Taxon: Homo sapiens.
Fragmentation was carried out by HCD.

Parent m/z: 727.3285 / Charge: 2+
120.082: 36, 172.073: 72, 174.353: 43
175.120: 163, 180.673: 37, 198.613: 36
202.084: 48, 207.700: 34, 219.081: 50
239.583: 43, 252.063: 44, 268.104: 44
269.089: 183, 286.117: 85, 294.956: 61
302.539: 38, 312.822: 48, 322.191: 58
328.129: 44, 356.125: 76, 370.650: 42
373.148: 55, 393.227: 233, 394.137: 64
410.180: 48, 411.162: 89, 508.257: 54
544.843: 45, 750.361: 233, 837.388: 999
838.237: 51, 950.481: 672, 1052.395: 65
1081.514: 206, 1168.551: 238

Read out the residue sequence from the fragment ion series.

The 2+ precursor ion, m/z 727.3285, has neutral mass 1452.642 Da.

y series | from C-terminus | start H2O + H+ (19.018):
y1 175.120: +156.102 = R
y2 322.191: +147.071 = F
y3 393.227: +71.036 = A
y4 508.257: +115.030 = D
y6 750.361: +242.104 = tentatively N + Q, order unknown
y7 837.388: +87.027 = S
y8 950.481: +113.093 = L/I
y9 1081.514: +131.033 = M
y10 1168.551: +87.037 = S
Delta mass, final y ion to intact peptide (MH+): 285.10 = residues not identified by this step

Take a proton (1.007) as the start and read the b series from the N-terminus:
b2 172.073: +171.066 = tentatively G + N, order unknown
b3 286.117: +114.044 = N
b4 373.148: +87.031 = S

Sequence with mass gaps: <gap 171.066>NSMLS<gap 242.104>DAFR. Read L as L or I.

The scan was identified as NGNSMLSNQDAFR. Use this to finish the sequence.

The gap of 171.066 is NG, calculated 171.064.
The gap of 242.104 is NQ, calculated 242.102.
The peptide's calculated mass is 1452.642 Da.

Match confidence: 0.99
Annotation:
- immonium F, 120.082
- b(2), 172.073
- y(1), 175.120
- internal NS, 202.084
- internal SM, 219.081
- b(3)-H2O, 268.104
- b(3)-NH3, 269.089
- b(3), 286.117
- y(2), 322.191
- b(4)-NH3, 356.125
- b(4), 373.148
- y(3), 393.227
- y(4), 508.257
- y(6), 750.361
- y(7), 837.388
- y(8), 950.481
- y(9), 1081.514
- y(10), 1168.551